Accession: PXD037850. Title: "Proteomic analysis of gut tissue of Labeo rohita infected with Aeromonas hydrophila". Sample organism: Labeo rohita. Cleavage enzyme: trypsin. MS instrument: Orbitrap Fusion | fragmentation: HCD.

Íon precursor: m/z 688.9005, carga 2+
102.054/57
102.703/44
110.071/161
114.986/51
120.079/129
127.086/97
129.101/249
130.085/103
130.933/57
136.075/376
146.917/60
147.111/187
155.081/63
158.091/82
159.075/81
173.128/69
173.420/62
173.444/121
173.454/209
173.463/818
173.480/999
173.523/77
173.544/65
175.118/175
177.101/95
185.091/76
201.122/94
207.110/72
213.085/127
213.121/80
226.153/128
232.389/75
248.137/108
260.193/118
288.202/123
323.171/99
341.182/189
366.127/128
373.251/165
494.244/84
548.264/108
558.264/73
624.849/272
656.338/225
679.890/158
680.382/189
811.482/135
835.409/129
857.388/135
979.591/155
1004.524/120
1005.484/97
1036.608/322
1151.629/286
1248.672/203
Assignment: KPDGPAPIIDVVR (99%)
Monoisotopic mass: 1375.7823 Da
Mass error: +3.0 ppm
Explained intensity: 29%
Matched peaks:
158.091	y1-NH3+
175.118	y1+
226.153	b2+
323.171	b3-H2O+
341.182	b3+
373.251	y3+
624.849	y12++
679.890	parent-H2O++
680.382	parent-NH3++
979.591	y9+
1004.524	b10+
1036.608	y10+
1151.629	y11+
1248.672	y12+